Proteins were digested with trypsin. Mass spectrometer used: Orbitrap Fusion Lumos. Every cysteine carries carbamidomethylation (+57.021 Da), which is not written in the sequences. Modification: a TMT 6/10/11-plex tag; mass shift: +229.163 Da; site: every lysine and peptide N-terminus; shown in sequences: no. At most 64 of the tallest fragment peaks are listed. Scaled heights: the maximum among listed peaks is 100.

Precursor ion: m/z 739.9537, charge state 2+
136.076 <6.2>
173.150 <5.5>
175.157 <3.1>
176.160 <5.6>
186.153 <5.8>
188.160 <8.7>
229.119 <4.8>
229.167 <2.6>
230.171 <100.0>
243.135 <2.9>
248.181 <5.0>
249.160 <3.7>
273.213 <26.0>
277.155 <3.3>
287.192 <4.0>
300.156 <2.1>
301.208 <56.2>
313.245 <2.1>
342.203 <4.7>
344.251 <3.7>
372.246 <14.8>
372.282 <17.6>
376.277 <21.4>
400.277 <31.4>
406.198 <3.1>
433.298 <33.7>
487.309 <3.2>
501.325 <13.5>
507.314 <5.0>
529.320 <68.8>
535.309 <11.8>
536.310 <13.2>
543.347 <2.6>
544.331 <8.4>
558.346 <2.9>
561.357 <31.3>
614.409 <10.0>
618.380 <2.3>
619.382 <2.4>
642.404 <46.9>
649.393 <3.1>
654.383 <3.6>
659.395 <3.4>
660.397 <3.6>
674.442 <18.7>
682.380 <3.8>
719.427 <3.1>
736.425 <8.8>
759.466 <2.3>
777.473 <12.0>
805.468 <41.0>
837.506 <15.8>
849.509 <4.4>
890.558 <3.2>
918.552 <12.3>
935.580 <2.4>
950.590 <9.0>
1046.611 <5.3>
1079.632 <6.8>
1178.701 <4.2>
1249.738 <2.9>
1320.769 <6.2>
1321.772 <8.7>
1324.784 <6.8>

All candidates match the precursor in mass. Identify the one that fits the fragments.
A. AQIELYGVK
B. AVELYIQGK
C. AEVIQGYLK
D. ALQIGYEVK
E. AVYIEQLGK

AVELYIQGK, labeled B. b and y ion matches: 3 for A, 15 for B, 7 for C, 3 for D and 9 for E.

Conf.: 99%
Assignments:
- 136.076: imm Y
- 229.119: internal VE
- 230.171: cleaved tag
- 243.135: internal EL
- 249.160: internal LY-CO
- 273.213: a1
- 277.155: internal LY
- 301.208: b1
- 342.203: internal VEL
- 372.282: a2
- 376.277: y1
- 400.277: b2
- 406.198: internal ELY
- 433.298: y2
- 501.325: a3
- 529.320: b3
- 543.347: y3-H2O
- 544.331: y3-NH3
- 561.357: y3
- 614.409: a4
- 642.404: b4
- 674.442: y4
- 777.473: a5
- 805.468: b5
- 837.506: y5
- 890.558: a6
- 918.552: b6
- 950.590: y6
- 1046.611: b7
- 1079.632: y7
- 1178.701: y8
Further peaks fit a co-eluting peptide: GLSATVTGGQK, 2+, precursor 738.95. Ions: b3 487.309, b4 558.346, y4 618.380, b5 659.395, y5 719.427